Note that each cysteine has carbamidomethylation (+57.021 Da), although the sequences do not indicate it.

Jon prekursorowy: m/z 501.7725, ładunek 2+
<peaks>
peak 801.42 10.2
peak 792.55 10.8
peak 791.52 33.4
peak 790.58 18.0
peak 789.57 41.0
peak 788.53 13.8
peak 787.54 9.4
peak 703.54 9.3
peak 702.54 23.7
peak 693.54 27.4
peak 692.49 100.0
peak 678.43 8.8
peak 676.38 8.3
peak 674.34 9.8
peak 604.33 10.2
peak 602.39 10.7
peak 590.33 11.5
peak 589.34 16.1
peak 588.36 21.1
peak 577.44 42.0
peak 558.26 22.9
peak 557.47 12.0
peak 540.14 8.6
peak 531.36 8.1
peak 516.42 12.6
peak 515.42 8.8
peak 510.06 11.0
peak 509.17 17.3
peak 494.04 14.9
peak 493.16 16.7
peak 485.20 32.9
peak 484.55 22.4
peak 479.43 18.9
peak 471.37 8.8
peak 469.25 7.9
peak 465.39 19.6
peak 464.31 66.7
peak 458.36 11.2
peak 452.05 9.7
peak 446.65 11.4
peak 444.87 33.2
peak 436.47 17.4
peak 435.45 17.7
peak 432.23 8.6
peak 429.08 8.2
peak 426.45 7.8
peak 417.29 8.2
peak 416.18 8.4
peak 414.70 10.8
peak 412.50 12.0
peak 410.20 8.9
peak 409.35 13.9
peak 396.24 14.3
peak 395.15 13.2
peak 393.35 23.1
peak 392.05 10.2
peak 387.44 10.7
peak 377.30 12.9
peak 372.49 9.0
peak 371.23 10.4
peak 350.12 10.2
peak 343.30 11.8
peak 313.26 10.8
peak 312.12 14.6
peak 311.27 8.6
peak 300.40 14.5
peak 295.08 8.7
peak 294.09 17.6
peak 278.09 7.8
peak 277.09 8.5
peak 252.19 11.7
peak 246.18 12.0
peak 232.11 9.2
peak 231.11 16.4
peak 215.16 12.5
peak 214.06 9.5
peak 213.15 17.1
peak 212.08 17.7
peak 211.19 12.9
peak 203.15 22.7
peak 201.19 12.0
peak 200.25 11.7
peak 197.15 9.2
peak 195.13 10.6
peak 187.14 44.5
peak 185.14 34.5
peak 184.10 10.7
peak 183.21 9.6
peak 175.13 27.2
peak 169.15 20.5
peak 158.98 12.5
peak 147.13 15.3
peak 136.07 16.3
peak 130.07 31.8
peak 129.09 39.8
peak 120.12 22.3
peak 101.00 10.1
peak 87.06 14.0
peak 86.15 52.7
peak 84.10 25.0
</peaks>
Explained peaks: imm L/I 86.15, imm F 120.12, y1 175.13, a2 184.10, b2-17 195.13, b2 212.08, y2 246.18, b3 311.27, y3 393.35, b4 426.45, y8^2 444.87, y4 464.31, y4 isotope 465.39, y5 577.44, y6 692.49, y6 isotope 693.54, y7 791.52, y7 isotope 792.55
Possible peptides:
#1 NPVDIAFAR, probability 99%
PTMs: none; Calculated monoisotopic mass: 1001.5294 Da; Explained intensity: 31%; Bond coverage: 8 of 8; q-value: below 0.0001; Stretches of unproven order: none

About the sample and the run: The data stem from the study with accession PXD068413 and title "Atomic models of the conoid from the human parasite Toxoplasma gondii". In terms of species, the sample is from Toxoplasma gondii. Cryo-EM structures of the Toxoplasma gondii conoid complexes were determined and conoid proteins identified. Proteomics of isolated conoid preparations (gel-separated, pooled sections) supported protein identification; a single run is deposited. Protein cleavage by trypsin. Which instrument? Orbitrap Eclipse. Fragments were measured at unit resolution, so match them within 0.5 m/z.